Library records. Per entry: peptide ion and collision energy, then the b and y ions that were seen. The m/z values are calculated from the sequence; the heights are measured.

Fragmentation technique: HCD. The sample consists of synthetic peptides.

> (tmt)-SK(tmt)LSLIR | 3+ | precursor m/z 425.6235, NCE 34
175.119 63 y1
288.203 1 y2
317.202 3 b1
337.734 7 b2(2+)
394.276 9 b3(2+)
401.287 3 y3
437.792 66 b4(2+)
479.834 9 y6(2+)
488.319 5 y4
494.334 100 b5(2+)
550.876 47 b6(2+)
601.403 4 y5

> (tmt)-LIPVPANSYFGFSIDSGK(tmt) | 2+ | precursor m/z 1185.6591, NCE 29
343.254 26 b1
376.276 3 y1
433.297 3 y2
456.338 56 b2
520.329 15 y3
553.391 3 b3
635.356 4 y4
652.460 25 b4
748.440 2 y5
820.549 1 b6
835.472 5 y6
859.933 7 y14(2+)
934.592 2 b7
957.994 4 y16(2+)
982.541 2 y7
1014.536 2 y17(2+)
1021.624 1 b8
1039.562 7 y8
1184.688 1 b9
1186.631 100 y9
1331.756 2 b10
1349.694 2 y10
1436.726 2 y11
1535.846 1 b12
1550.769 2 y12
1718.859 16 y14
1850.989 2 b15
1914.980 15 y16

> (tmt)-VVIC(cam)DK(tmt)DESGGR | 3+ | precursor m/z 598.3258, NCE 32
175.119 23 y1
232.140 3 y2
289.162 4 y3
329.239 35 b1
376.194 40 y4
428.307 25 b2
489.264 100 y7(2+)
505.237 71 y5
541.391 15 b3
546.778 5 y8(2+)
587.357 13 b6(2+)
620.263 5 y6
644.870 89 b7(2+)
683.335 18 y10(2+)
701.422 3 b4
709.392 53 b8(2+)
732.869 51 y11(2+)
752.908 14 b9(2+)
781.418 12 b10(2+)
809.929 39 b11(2+)
816.449 43 b5
977.521 3 y7
1252.579 3 y9
1464.731 2 y11

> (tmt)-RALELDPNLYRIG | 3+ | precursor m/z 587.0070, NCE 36
189.123 2 y2
345.224 2 y3
350.221 12 b4(2+)
406.763 5 b5(2+)
416.737 5 y7(2+)
464.277 100 b6(2+)
508.288 5 y4
512.803 3 b7(2+)
569.825 10 b8(2+)
621.372 5 y5
626.367 2 b9(2+)
699.435 3 b4
735.415 7 y6
812.519 2 b5
832.468 49 y7
927.546 8 b6
947.495 2 y8

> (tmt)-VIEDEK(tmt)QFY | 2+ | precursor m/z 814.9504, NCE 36
182.081 2 y1
329.150 1 y2
329.239 33 b1
442.323 12 b2
571.365 14 b3
586.850 15 b6(2+)
650.879 29 b7(2+)
686.392 39 b4
724.414 9 b8(2+)
814.466 37 y4
815.435 100 b5
943.509 24 y5
1058.536 11 y6
1187.578 15 y7
1300.662 25 y8

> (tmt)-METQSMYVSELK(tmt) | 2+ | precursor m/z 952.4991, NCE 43
361.211 77 b1
376.276 87 y1
489.360 50 y2
490.253 100 b2
591.301 49 b3
618.402 14 y3
705.434 43 y4
719.360 57 b4
804.503 14 y5
806.392 81 b5
937.432 51 b6
967.566 12 y6
1098.607 4 y7
1100.495 30 b7
1185.639 8 y8
1199.564 11 b8
1286.596 5 b9

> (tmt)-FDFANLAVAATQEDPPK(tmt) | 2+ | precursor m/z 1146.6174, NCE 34
376.276 30 y1
377.239 2 b1
473.328 10 y2
492.266 11 b2
570.381 100 y3
639.334 5 b3
685.408 2 y4
710.371 5 b4
824.414 10 b5
937.498 11 b6
1008.535 14 b7
1043.557 2 y7
1107.604 13 b8
1114.594 2 y8
1178.641 8 b9
1185.631 3 y9
1249.678 5 b10
1284.700 1 y10
1350.725 2 b11
1355.737 1 y11
1607.827 1 b13
1722.854 10 b14

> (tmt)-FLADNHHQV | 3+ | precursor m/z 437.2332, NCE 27
118.086 16 y1
246.145 13 y2
260.635 13 y4(2+)
317.656 57 y5(2+)
375.170 6 y6(2+)
377.239 54 b1
383.204 23 y3
410.688 5 y7(2+)
464.248 29 b6(2+)
490.323 85 b2
520.263 12 y4
532.777 100 b7(2+)
561.360 33 b3
596.807 50 b8(2+)
634.306 11 y5
676.387 99 b4
749.333 16 y6
790.430 31 b5
820.370 5 y7
927.489 54 b6

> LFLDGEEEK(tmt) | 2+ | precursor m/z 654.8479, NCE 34
261.160 100 b2
374.244 4 b3
376.276 60 y1
468.230 1 y6(2+)
489.271 3 b4
505.318 54 y2
524.772 4 y7(2+)
634.361 75 y3
675.335 2 b6
763.404 19 y4
820.425 73 y5
935.452 74 y6
1048.536 34 y7
1195.604 2 y8

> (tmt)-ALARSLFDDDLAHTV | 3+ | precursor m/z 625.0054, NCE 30
110.071 54 imm H
219.134 13 y2
321.218 2 b4(2+)
356.193 11 y3
427.230 1 y4
494.811 1 b7(2+)
540.314 3 y5
609.838 13 b9(2+)
655.341 1 y6
667.351 41 b10(2+)
723.893 31 b11(2+)
759.412 100 b12(2+)
770.368 1 y7
827.941 5 b13(2+)
1517.816 1 b12